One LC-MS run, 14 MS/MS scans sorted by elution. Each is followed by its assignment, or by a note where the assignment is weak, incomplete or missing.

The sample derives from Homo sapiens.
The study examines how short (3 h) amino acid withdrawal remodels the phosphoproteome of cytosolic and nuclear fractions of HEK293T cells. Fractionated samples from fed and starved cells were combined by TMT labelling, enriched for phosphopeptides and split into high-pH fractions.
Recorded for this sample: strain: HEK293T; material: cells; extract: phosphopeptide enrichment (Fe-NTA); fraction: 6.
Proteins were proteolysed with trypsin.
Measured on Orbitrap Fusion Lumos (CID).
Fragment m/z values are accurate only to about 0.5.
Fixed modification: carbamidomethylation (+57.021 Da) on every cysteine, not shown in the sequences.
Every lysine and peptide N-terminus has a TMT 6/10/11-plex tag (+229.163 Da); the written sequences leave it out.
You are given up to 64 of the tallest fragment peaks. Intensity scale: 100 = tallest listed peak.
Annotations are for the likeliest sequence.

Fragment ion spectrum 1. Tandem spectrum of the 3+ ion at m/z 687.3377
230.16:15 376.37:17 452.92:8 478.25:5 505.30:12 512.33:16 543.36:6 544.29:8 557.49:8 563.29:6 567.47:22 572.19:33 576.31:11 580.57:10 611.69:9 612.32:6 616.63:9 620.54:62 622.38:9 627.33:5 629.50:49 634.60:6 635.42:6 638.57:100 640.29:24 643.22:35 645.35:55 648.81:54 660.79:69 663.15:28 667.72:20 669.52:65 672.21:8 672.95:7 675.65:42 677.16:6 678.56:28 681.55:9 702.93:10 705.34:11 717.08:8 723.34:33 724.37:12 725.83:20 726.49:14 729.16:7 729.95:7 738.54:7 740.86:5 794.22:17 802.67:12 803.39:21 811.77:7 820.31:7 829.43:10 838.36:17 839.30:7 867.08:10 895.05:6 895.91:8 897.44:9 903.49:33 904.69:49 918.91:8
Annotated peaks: {"y1": 376.37, "y2": 505.30, "b3-H3PO4": 512.33, "b7++": 543.36, "y3": 576.31, "b8++": 611.69, "b9-H3PO4++": 620.54, "b9++": 669.52, "y9++": 677.16, "precursor-H2O+++": 681.55, "y4-H2O": 705.34, "y4": 723.34, "y4 isotope": 724.37, "y10++": 725.83, "b11-H3PO4++": 729.16, "b5": 794.22, "y5-H2O": 820.31, "y5": 838.36, "y5 isotope": 839.30}
Peptide: GRS(ph)PSQYHDFAEK (95%)
Intensity explained: 28%

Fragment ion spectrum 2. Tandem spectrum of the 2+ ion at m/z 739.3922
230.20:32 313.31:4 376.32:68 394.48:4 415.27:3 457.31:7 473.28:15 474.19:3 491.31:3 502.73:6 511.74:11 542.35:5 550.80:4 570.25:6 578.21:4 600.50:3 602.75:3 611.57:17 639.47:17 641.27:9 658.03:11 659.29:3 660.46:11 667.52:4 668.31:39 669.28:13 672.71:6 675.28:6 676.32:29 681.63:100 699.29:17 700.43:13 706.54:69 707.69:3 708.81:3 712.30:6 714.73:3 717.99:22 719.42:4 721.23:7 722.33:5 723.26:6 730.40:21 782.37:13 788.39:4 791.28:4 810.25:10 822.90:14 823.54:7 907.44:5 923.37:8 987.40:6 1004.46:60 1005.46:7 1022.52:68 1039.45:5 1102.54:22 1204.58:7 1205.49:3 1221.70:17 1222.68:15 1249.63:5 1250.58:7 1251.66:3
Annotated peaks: {"y1": 376.32, "b2": 457.31, "y2-H2O": 473.28, "y2": 491.31, "y6++": 511.74, "a3": 542.35, "b3": 570.25, "y3": 578.21, "b4-H3PO4": 639.47, "b4-H2O": 719.42, "y4-H2O": 723.26, "precursor-H2O++": 730.40, "y5-H3PO4": 810.25, "y6-H3PO4": 923.37, "b6": 987.40, "b7-H3PO4": 1004.46, "b7-H3PO4 isotope": 1005.46, "b7": 1102.54}
Peptide: ARLS(ph)YSDK (75%) / ARLSYS(ph)DK (25%)

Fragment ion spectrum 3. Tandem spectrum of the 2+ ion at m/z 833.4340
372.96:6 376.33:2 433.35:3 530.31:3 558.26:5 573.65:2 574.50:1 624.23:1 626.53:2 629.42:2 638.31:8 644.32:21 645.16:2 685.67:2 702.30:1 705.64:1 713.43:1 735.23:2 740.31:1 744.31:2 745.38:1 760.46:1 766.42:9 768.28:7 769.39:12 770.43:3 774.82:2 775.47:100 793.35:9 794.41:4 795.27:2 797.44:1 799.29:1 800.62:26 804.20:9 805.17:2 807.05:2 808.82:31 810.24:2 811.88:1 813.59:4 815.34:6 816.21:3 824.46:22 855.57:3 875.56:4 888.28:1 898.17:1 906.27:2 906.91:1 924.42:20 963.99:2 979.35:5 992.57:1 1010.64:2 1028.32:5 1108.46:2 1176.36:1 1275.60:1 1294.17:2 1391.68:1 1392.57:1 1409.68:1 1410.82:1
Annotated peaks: {"y2": 433.35, "b4": 558.26, "y4": 644.32, "y4 isotope": 645.16, "y5-H3PO4": 713.43, "b6": 768.28, "y5-H2O": 793.35, "y6-H3PO4": 800.62, "precursor-H2O++": 824.46, "b7": 855.57, "b8-H3PO4": 924.42, "y8-H3PO4": 1010.64, "y8": 1108.46}
Peptide: SGPSPLSS(ph)PNGK (99%)
Intensity explained: 32%

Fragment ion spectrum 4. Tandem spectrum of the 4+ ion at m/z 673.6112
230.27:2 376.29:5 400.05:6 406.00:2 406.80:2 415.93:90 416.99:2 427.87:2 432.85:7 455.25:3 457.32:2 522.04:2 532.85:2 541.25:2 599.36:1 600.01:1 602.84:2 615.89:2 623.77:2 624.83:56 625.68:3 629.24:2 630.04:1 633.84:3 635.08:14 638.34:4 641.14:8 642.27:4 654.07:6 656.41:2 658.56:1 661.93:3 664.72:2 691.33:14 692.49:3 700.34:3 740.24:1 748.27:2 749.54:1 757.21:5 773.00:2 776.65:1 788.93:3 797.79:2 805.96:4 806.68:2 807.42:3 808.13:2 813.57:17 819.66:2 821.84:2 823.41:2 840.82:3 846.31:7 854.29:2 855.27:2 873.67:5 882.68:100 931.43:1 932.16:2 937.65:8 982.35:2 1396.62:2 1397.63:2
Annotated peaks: {"y1": 376.29, "y3++": 415.93, "y12-H3PO4+++": 635.08, "b5": 691.33, "b5 isotope": 692.49, "y9-H3PO4++": 757.21, "y9++": 805.96, "y3-NH3": 813.57, "b13++": 840.82, "b14-H3PO4++": 882.68, "b7": 982.35, "b11": 1396.62, "b11 isotope": 1397.63}
Peptide: ASTSDYQVISDRQT(ph)PKK (99%)
Intensity explained: 57%

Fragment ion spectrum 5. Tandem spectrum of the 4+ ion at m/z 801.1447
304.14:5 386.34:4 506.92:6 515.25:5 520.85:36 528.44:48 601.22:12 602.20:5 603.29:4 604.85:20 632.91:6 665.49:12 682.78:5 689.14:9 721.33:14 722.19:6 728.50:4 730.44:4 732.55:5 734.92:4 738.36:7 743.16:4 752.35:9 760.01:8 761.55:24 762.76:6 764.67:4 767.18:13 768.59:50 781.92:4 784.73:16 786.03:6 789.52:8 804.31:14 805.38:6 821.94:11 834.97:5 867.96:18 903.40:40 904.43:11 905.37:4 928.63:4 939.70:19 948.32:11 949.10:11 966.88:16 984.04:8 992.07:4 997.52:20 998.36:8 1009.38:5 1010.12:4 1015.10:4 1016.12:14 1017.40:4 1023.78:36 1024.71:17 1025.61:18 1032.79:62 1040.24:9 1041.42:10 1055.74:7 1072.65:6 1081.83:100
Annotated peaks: {"y2": 304.14, "b2": 386.34, "b3": 515.25, "b8++": 520.85, "y7++": 528.44, "y5": 601.22, "b10++": 604.85, "y15+++": 665.49, "b5 or y16+++": 689.14, "y17+++ or y10++": 721.33, "y18+++": 767.18, "y11++": 784.73, "b6": 804.31, "b6 isotope": 805.38, "b7": 903.40, "b7 isotope": 904.43, "y14++": 949.10, "y16-H3PO4++": 984.04, "y15++": 997.52, "y16++ or y17-H3PO4++": 1032.79, "y7": 1055.74, "y17++": 1081.83}
Peptide: GVESSDVHPAPTVQQMSS(ph)PKPAEER (80%) / GVESSDVHPAPTVQQMS(ph)SPKPAEER (15%)

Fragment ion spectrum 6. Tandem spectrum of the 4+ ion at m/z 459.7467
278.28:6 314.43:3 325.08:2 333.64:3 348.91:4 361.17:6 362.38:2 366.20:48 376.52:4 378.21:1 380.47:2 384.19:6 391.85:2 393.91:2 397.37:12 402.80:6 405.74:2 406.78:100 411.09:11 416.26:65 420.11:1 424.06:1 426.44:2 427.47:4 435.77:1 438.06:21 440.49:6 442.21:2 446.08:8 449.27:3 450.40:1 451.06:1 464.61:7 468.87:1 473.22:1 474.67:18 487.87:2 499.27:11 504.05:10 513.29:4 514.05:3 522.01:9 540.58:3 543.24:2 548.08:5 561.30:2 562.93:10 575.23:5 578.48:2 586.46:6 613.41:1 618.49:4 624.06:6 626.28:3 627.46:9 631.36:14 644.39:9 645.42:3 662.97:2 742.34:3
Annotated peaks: {"b1": 361.17, "y3++": 416.26, "y4++": 499.27, "b6++": 504.05, "b3": 561.30, "b4-H3PO4": 644.39, "b4-H3PO4 isotope": 645.42, "b4": 742.34}
Peptide: MIST(ph)PS(ph)PKK (85%) / MIS(ph)TPS(ph)PKK (10%)
Intensity explained: 22%

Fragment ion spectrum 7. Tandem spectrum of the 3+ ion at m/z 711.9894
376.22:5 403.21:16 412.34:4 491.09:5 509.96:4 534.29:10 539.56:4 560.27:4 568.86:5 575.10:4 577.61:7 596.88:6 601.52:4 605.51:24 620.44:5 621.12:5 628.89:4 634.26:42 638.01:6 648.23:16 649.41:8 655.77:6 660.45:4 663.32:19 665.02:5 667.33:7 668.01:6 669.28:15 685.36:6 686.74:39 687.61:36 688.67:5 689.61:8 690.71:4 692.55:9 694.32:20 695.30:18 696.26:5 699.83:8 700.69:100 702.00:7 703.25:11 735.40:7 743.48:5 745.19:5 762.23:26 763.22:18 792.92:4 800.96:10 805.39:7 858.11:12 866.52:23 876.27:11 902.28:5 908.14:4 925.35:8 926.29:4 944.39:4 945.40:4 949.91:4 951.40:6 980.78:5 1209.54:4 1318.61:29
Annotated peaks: {"y3": 403.21, "b2-H3PO4": 412.34, "y4": 534.29, "b9++": 605.51, "b10-H3PO4++": 638.01, "y5": 648.23, "y5 isotope": 649.41, "b10++": 686.74, "b4": 694.32, "y6": 762.23, "b12++": 800.96, "b13++": 866.52, "y7": 925.35, "y7 isotope": 926.29, "b9": 1209.54}
Peptide: IS(ph)PSSLSNNYNNMNNR (90%) / ISPS(ph)SLSNNYNNMNNR (5%)
Intensity explained: 30%

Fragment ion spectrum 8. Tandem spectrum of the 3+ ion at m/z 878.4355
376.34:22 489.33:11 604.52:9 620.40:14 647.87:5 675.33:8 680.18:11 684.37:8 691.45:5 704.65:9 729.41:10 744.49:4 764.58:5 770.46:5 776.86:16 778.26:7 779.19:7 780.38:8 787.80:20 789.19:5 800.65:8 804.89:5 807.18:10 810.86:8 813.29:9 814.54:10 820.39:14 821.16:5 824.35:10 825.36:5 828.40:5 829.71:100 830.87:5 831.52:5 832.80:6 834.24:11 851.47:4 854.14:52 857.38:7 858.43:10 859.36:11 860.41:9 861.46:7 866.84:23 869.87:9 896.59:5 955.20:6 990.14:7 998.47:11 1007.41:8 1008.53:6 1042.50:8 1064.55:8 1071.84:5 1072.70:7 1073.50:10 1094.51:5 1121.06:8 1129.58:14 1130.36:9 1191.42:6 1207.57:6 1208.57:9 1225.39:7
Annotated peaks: {"y1": 376.34, "y2": 489.33, "y3": 620.40, "b11-H2O++": 647.87, "b4": 680.18, "y4": 691.45, "y11++ or b12-H2O++": 704.65, "b13++": 770.46, "b14-H2O++": 804.89, "y15++": 869.87, "b18-H2O++": 998.47, "y8": 1094.51, "b20++": 1129.58, "b10-H2O": 1207.57, "y9": 1208.57, "b10": 1225.39}
Peptide: SS(ph)PVSQGSSVSLNSNDSAMLK (70%) / SSPVS(ph)QGSSVSLNSNDSAMLK (10%) / SSPVSQGS(ph)SVSLNSNDSAMLK (5%) / S(ph)SPVSQGSSVSLNSNDSAMLK (5%)

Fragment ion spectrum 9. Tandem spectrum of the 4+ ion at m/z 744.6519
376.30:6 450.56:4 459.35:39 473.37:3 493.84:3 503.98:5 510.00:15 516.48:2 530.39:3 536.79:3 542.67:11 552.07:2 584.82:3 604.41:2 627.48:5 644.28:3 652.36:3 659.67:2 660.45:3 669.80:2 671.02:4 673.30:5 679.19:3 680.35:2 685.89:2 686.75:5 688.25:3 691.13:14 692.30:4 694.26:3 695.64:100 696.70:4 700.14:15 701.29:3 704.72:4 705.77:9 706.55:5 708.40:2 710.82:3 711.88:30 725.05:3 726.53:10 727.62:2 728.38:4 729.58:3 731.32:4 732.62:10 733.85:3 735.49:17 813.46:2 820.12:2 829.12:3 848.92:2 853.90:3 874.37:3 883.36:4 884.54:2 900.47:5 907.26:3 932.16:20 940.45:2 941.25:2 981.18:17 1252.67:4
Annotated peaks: {"y1": 376.30, "y4++": 459.35, "y5-H3PO4++": 493.84, "y5++": 542.67, "b4": 700.14, "b4 isotope": 701.29, "b6": 900.47, "b14-H3PO4++ or y11-H2O++": 981.18}
Peptide: IEEVLSPEGS(ph)PSKS(ph)PSKK (80%) / IEEVLSPEGSPS(ph)KS(ph)PSKK (15%)

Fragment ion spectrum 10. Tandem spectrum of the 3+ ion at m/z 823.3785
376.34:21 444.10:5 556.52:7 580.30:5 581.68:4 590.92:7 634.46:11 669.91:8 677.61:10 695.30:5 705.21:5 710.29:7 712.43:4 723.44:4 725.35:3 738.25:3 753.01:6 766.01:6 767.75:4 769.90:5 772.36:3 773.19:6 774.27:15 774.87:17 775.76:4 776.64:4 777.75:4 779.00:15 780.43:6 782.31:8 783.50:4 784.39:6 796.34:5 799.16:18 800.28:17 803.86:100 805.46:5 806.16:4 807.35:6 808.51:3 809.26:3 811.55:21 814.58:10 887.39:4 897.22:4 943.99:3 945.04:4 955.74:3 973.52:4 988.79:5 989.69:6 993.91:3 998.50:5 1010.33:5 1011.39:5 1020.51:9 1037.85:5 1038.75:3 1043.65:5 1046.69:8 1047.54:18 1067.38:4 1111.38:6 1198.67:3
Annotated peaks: {"y1": 376.34, "y3": 580.30, "b11-H3PO4++": 634.46, "b12-H3PO4++": 677.61, "y5": 782.31, "y5 isotope": 783.50, "b7": 897.22, "b8": 1010.33, "b9": 1111.38}
Peptide: MSSSTSSLTSS(ph)SSFSDGFK (30%) / MSSSTSSLTSSSS(ph)FSDGFK (15%) / MSSSTSSLTS(ph)SSSFSDGFK (15%) / MSSSTSSLTSSS(ph)SFSDGFK (15%) / another sequence or form (25%)

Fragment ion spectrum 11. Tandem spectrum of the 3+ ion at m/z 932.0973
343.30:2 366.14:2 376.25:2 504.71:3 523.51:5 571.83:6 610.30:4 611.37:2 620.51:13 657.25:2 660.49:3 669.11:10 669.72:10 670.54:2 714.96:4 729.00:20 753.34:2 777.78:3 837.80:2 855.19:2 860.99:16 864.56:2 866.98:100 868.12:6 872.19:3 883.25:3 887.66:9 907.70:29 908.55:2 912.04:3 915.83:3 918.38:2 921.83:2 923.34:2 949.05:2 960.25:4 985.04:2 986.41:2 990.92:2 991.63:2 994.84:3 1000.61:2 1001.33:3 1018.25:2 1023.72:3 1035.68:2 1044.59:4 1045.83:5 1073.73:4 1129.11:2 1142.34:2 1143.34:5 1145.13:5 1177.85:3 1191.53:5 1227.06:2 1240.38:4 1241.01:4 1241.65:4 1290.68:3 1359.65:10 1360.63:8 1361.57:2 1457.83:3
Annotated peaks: {"b1": 343.30, "y11-H3PO4++": 571.83, "y5": 610.30, "y5 isotope": 611.37, "y12-H3PO4++ or y11++": 620.51, "y12++": 669.11, "b12-H3PO4++": 729.00, "y15-H2O++": 866.98, "b8": 1044.59, "y21-H3PO4++": 1129.11, "y10": 1143.34, "b9": 1191.53, "b10": 1290.68, "b11-H3PO4": 1359.65, "b11-H3PO4 isotope": 1360.63, "b11": 1457.83}
Peptide: IPMTPTSSFVS(ph)PPPPTAS(ph)PHSNR (80%) / IPMTPTSSFVS(ph)PPPPT(ph)ASPHSNR (15%)

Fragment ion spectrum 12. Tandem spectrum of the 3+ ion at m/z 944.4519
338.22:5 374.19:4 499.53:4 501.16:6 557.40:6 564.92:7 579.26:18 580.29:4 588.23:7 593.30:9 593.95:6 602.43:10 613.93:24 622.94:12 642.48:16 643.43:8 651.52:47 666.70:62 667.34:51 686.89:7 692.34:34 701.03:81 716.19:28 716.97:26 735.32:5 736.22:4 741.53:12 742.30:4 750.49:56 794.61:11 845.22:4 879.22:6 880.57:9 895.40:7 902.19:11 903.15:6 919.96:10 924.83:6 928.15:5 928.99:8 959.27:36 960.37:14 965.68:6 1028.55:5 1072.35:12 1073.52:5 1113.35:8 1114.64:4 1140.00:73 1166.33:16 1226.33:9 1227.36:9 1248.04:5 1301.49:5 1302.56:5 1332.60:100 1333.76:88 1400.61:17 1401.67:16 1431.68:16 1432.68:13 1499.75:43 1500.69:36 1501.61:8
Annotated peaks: {"y2": 338.22, "y3": 501.16, "b3": 579.26, "b3 isotope": 580.29, "y4": 588.23, "b10-H3PO4++": 602.43, "b9++": 622.94, "b10++ or b11-H3PO4++": 651.52, "y11++": 666.70, "b11++": 701.03, "y5": 716.19, "b5-H3PO4": 735.32, "b12-H2O++": 741.53, "b12++": 750.49, "y14++": 794.61, "y6": 845.22, "b14++": 880.57, "y7": 902.19, "y7 isotope": 903.15, "b15-H2O++": 928.15, "y8": 959.27, "y8 isotope": 960.37, "b16++": 965.68, "y9": 1072.35, "b8-H2O or b19-H2O++": 1113.35, "b20++": 1166.33, "b10": 1301.49, "y11": 1332.60, "y11 isotope": 1333.76, "b11": 1400.61, "b11 isotope": 1401.67, "y12": 1431.68, "y12 isotope": 1432.68, "b12": 1499.75, "b12 isotope": 1500.69}
Peptide: YSVS(ph)SPNSLGVVPYLGGEQSYYR (50%) / YSVSS(ph)PNSLGVVPYLGGEQSYYR (30%) / YSVSSPNS(ph)LGVVPYLGGEQSYYR (10%) / YS(ph)VSSPNSLGVVPYLGGEQSYYR (5%)

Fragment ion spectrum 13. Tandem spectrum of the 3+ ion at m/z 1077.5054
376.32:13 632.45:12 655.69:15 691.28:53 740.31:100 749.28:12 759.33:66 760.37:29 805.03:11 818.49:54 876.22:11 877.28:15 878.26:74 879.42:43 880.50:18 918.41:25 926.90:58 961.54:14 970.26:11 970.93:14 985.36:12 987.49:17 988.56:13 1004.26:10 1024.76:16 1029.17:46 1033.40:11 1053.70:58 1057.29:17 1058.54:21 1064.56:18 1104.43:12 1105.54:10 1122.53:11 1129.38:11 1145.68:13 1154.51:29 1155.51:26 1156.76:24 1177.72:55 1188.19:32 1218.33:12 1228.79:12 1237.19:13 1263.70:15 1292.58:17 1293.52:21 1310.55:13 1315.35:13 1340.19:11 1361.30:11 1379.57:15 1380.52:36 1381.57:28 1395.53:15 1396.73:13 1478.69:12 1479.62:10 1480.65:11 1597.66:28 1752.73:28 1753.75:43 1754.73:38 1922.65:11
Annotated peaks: {"y1": 376.32, "y10++": 655.69, "y11++ or y12-H3PO4++": 691.28, "y12++": 740.31, "b5": 749.28, "y5": 759.33, "y5 isotope": 760.37, "y14++ or b6": 878.26, "y15++": 926.90, "y16++": 970.26, "y7": 987.49, "y7 isotope": 988.56, "b8": 1104.43, "b8 isotope": 1105.54, "b19++": 1122.53, "y8": 1154.51, "y8 isotope": 1155.51, "b10": 1292.58, "y10-NH3": 1293.52, "y10": 1310.55, "b24-H3PO4++": 1315.35, "b11": 1379.57, "y11": 1381.57, "y12": 1478.69, "y12 isotope": 1479.62, "b14": 1752.73, "y15-H3PO4": 1753.75}
Peptide: GAFMLEPEGMSPM(ox)EPAGVS(ph)PMPGTQK (60%) / GAFMLEPEGM(ox)SPMEPAGVS(ph)PMPGTQK (35%)

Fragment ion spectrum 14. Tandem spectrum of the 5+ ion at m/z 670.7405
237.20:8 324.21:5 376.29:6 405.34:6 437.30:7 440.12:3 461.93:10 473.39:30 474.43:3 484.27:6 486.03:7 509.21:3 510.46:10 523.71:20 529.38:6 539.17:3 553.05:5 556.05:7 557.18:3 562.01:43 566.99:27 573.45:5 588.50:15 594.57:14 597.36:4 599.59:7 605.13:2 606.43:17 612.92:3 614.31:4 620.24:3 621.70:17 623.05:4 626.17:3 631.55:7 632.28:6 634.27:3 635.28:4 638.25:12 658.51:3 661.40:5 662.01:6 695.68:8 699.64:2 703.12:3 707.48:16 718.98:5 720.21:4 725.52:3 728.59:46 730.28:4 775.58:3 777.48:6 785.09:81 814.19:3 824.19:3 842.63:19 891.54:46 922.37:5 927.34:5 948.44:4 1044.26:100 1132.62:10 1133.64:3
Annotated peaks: {"y2++": 237.20, "y1": 376.29, "b6++": 461.93, "y2": 473.39, "y2 isotope": 474.43, "b7++": 510.46, "b8++": 566.99, "y8++": 588.50, "b9-H2O++": 606.43, "b11++ or y10++": 728.59, "b12++": 785.09, "y14-H3PO4++ or y13++": 842.63, "y14++": 891.54, "b8": 1132.62, "b8 isotope": 1133.64}
Peptide: HLLTDLPLPPELPGGDLS(ph)PPDS(ph)PEPK (99%)
Intensity explained: 45%